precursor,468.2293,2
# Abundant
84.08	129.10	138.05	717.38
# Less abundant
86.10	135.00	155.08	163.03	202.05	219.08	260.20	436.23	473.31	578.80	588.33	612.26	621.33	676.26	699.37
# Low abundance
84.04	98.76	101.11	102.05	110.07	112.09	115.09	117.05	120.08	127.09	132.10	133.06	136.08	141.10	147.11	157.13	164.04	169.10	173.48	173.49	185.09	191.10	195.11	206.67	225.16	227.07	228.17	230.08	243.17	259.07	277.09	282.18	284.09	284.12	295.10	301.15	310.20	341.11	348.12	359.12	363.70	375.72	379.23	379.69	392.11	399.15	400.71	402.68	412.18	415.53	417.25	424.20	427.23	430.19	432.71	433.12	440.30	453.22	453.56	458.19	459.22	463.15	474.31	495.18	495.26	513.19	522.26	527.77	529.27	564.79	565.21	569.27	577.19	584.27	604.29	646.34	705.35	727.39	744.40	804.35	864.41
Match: AM(ox)EDGGVKL, firm
Elemental formula: C38H66N10O15S | Precursor error: +1.1 ppm | Bond coverage: 7 of 8 | From protein: Vacuolar fusion protein CCZ1 homolog (CCZ1, P86791) | Location: 155-163 | Observed mass: 934.444 Da | Order not shown by the fragments: none
Assignments:
* 84.04 = E-H2O immonium
* 84.08 = K-NH3 immonium
* 86.10 = L/I immonium
* 101.11 = K immonium
* 102.05 = E immonium
* 132.10 = y1
* 155.08 = b2-CH4SO
* 219.08 = b2
* 230.08 = int(DGG)
* 243.17 = y2-NH3
* 260.20 = y2
* 284.12 = b3-CH4SO
* 348.12 = b3
* 359.12 = int(EDGG)
* 392.11 = int(M(ox)ED)
* 399.15 = b4-CH4SO
* 400.71 = y8-CH4SO++
* 402.68 = b8++
* 424.20 = y8-NH3++
* 432.71 = y8++
* 436.23 = precursor-CH4SO++
* 459.22 = precursor-H2O++
* 463.15 = b4
* 473.31 = y5
* 513.19 = b6-CH4SO
* 577.19 = b6
* 588.33 = y6
* 612.26 = b7-CH4SO
* 676.26 = b7
* 699.37 = y7-H2O
* 717.38 = y7
* 804.35 = b8
* 864.41 = y8

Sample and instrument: The material is from Homo sapiens. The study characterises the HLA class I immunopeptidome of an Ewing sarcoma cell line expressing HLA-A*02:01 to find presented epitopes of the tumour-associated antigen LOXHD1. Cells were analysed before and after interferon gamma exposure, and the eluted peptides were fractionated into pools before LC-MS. Conditions of this sample: run type: fraction series; strain: SK-N-MC expressing HLA-A*02:01; material: cells; health: Ewing sarcoma; treatment: interferon gamma; dose: 100 IU/mL; time: 24 h; extract: HLA class I peptides (bb7.2 immunoprecipitation); fraction: 5. No protease was used to prepare these peptides. Recorded with HCD fragmentation (instrument: Orbitrap Fusion).